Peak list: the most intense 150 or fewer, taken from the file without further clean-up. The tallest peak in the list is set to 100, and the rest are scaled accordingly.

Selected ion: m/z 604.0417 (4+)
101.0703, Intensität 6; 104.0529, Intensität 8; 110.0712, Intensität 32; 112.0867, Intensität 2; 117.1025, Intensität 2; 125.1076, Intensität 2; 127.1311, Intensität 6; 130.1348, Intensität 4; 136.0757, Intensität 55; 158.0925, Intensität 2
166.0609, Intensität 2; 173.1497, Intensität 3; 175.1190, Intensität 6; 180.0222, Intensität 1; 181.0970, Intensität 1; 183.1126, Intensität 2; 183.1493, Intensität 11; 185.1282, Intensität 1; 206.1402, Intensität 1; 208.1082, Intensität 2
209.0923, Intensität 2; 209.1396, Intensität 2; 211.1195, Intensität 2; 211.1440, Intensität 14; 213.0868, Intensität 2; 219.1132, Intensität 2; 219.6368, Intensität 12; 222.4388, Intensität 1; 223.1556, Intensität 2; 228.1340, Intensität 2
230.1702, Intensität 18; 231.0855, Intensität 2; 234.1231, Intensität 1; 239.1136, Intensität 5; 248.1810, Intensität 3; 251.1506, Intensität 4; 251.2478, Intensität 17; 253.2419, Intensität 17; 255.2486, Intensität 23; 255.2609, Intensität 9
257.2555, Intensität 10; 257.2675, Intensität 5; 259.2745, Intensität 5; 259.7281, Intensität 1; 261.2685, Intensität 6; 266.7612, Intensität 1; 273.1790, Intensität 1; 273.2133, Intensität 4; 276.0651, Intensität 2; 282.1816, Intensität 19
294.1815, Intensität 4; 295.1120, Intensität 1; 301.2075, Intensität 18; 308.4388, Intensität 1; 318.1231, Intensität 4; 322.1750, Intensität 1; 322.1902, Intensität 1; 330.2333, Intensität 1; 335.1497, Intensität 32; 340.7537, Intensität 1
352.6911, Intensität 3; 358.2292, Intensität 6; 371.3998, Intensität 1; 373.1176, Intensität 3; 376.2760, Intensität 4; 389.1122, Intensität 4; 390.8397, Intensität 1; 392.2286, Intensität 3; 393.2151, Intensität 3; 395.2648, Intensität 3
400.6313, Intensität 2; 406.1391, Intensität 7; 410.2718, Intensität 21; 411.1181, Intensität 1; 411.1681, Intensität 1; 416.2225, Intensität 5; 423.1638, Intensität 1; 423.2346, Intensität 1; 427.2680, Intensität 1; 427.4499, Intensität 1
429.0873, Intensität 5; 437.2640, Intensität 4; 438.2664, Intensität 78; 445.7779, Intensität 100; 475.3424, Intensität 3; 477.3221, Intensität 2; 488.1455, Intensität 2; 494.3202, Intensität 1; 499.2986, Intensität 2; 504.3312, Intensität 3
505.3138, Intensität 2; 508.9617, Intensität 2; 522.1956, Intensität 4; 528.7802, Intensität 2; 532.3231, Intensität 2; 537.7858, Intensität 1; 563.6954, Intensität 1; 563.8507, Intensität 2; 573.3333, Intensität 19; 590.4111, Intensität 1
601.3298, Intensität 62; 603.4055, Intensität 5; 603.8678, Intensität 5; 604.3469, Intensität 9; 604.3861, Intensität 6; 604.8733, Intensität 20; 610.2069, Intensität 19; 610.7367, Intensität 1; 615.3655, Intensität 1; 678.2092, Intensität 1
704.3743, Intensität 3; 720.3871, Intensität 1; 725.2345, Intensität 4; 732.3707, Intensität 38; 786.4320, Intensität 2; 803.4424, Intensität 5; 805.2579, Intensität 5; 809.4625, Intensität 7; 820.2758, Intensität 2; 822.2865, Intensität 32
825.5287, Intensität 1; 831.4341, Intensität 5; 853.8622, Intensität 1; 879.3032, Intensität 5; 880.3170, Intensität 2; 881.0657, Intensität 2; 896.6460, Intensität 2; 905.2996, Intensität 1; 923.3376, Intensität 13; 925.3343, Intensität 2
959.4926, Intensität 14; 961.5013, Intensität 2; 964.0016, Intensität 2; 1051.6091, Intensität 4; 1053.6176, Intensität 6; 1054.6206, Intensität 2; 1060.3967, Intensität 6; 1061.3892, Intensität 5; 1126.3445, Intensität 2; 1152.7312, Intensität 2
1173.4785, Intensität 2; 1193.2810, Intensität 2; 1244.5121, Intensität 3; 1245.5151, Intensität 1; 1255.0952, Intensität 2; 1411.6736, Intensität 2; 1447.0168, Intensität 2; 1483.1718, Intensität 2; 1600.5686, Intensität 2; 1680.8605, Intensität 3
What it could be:
- (+229.16)-AHYMVQPLALHTPDC(+57.02)DC(+57.02)R [99%]
Mods: a TMT 6/10/11-plex tag on the N-terminus, carbamidomethylation on C15 and carbamidomethylation on C17 | Elemental formula: C100[13C]4H162N29[15N]O30S3 | Theoretical neutral mass: 2412.1340 Da | Precursor error: +1.5 ppm | Share of listed intensity explained: 60% | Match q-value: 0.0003 | Measured neutral mass: 2412.138 Da
Ion assignments:
101.0703  imm Q
104.0529  imm M
110.0712  imm H
112.0867  imm R-NH3
127.1311  tag reporter
130.1348  tag reporter
136.0757  imm Y
158.0925  y1-NH3
175.1190  y1
183.1493  PL-CO internal
185.1282  LA internal
211.1195  HT-CO internal
211.1440  PL internal
213.0868  PD internal
219.6368  b2 2+
223.1556  LH-CO internal
228.1340  VQ internal
230.1702  whole tag
239.1136  HT internal
251.1506  LH internal
273.2133  a1
276.0651  DC(+57.02) internal
282.1816  PLA internal
295.1120  YM internal
301.2075  b1
318.1231  y2-NH3
322.1902  ALH internal
335.1497  y2
373.1176  PDC(+57.02) internal
395.2648  PLAL internal
410.2718  a2
416.2225  b5 2+
423.2346  ALHT internal
438.2664  b2
488.1455  PDC(+57.02)D internal
528.7802  b7 2+
532.3231  PLALH internal
573.3333  a3
601.3298  b3
610.2069  y4
704.3743  a4
725.2345  y5
732.3707  b4
803.4424  a5
805.2579  y6-NH3
822.2865  y6
831.4341  b5
923.3376  y7
959.4926  b6
1060.3967  y8
1173.4785  y9
1244.5121  y10
1245.5151  y10 isotope

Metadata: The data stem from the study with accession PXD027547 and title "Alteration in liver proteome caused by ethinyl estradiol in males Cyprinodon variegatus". The sample under study is from Cyprinodon variegatus. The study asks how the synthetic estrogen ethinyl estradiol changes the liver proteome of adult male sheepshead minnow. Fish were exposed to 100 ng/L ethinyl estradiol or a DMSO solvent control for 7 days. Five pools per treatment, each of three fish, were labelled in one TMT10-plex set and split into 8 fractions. Liver proteins extracted in urea/thiourea/CHAPS by sonication, acetone precipitated, trypsin digested, TMT10-plex labelled, pooled, high-pH reversed-phase fractionated into 8 fractions; nanoLC (EASY-nLC) ESI-MS/MS on LTQ Orbitrap Elite. Sample conditions: run type: fraction series; material: liver; sex: male; TMT mix: 5 ethinyl estradiol 100 ng/L pools and 5 solvent control (DMSO) pools; time: 7 days exposure. Enzyme used for proteolysis: trypsin. Data acquired on LTQ Orbitrap Elite.